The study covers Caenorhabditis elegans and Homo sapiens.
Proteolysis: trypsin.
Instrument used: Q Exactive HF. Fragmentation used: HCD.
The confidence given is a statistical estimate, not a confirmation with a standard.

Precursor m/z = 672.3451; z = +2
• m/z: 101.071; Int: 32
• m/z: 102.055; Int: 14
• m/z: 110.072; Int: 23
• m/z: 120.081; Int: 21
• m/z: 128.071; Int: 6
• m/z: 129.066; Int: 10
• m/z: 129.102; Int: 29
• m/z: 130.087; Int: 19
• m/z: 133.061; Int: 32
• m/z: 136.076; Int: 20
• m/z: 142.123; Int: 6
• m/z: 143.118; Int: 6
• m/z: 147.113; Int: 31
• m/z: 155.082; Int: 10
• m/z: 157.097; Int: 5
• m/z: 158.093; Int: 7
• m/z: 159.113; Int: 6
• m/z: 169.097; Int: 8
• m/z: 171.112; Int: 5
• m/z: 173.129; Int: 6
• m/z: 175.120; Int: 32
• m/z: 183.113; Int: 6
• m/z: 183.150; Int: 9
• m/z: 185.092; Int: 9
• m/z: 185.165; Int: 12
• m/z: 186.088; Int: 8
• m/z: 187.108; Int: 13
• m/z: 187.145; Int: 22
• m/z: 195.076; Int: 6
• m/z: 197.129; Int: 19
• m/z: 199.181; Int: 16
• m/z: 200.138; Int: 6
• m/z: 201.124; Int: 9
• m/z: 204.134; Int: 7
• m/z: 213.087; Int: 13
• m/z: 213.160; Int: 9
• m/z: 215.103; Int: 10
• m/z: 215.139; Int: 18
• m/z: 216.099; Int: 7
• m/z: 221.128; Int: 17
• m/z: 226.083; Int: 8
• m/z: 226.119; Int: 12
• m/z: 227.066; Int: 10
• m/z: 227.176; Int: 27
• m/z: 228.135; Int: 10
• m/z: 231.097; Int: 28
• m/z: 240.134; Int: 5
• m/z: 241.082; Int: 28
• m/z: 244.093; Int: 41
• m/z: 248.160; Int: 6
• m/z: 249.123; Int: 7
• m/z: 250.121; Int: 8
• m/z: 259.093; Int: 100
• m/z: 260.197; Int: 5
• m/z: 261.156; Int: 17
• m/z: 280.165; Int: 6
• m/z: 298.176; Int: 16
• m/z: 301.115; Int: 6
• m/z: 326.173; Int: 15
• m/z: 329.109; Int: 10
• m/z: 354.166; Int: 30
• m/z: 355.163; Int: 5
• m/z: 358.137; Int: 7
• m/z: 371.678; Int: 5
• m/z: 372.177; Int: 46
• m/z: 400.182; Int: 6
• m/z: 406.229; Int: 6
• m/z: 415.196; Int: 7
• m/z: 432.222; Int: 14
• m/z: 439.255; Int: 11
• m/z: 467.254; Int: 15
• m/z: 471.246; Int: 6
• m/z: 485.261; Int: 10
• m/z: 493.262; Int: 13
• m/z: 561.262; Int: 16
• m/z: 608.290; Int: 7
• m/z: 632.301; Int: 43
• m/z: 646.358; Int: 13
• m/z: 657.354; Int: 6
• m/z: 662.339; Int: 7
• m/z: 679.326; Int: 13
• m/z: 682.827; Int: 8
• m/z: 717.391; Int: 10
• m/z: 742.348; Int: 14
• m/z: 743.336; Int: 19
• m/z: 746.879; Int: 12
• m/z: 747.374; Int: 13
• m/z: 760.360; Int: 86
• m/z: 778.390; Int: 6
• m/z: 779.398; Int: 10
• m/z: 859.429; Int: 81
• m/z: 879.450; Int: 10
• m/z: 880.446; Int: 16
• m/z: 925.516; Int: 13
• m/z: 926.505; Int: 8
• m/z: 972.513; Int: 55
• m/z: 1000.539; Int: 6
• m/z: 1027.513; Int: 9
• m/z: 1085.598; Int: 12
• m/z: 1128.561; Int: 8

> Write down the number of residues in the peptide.
Length: 11 residues.

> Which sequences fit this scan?
EEILVQAEQER
Confidence in the match: confident

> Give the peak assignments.
imm. Q (101.071); a_1 (102.055); y_1-NH3 (158.093); y_1 (175.120); internal LV-CO (185.165); internal IL-CO (199.181); internal VQ-CO (200.138); internal LV (213.160); internal IL (227.176); internal VQ (228.135); a_2 (231.097); b_2-H2O (241.082); b_2 (259.093); b_3-H2O (354.166); y_6-H2O²⁺ (371.678); b_3 (372.177); y_3-NH3 (415.196); y_3 (432.222); b_4-H2O (467.254); b_4 (485.261); y_4 (561.262); y_5 (632.301); y_6-H2O (742.348); y_6-NH3 (743.336); y_6 (760.360); y_7 (859.429); y_8 (972.513); y_9 (1085.598)

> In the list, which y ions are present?
y1, y3, y4, y5, y6, y7, y8 and y9.

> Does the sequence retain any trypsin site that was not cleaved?
Count: 0.

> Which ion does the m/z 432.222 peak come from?
The identity of the m/z 432.222 peak is y_3: the last 3 residues (QER), charge 1+.

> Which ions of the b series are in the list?
b2, b3 and b4.